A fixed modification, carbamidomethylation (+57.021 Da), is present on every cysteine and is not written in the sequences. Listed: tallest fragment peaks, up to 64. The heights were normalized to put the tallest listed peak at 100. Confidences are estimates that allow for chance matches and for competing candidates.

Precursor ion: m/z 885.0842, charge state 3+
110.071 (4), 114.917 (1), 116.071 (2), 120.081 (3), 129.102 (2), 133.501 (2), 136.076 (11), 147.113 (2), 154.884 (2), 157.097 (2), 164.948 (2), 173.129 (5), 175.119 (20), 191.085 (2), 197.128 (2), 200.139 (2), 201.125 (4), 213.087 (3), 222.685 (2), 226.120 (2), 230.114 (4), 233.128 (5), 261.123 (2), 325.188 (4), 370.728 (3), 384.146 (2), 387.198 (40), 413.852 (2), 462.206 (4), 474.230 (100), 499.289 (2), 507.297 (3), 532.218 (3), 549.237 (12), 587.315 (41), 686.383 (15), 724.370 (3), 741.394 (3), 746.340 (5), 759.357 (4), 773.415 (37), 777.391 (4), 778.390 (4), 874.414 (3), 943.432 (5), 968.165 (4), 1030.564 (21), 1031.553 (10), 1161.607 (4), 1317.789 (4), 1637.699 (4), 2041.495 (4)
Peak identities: 175.119 (y1 +R), 387.198 (y3 +PD), 474.230 (y4 +S), 587.315 (y5 +L), 686.383 (y6 +V), 773.415 (y7 +S), 1030.564 (y10 +GSL), 1161.607 (y11 +M), 462.206 (b4), 549.237 (b5 +S), 173.129 (internal-SL-CO), 201.125 (internal-SL), 213.087 (internal-PD), 230.114 (internal-TQ), 325.188 (internal-PLN)
Possible peptides:
  MTTQSPLNQSSMNAMGSLSVLSPDR with an M+1 precursor | leaning, 75%
  MTTQSPLNQSSMN[+0.9840]AMGSLSVLSPDR | doubtful, 5%
Observed mass: 2652.231 Da (M+1 peak)

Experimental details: Species of origin: Homo sapiens. Proteolytic enzyme: trypsin. Fragment ions were generated by HCD.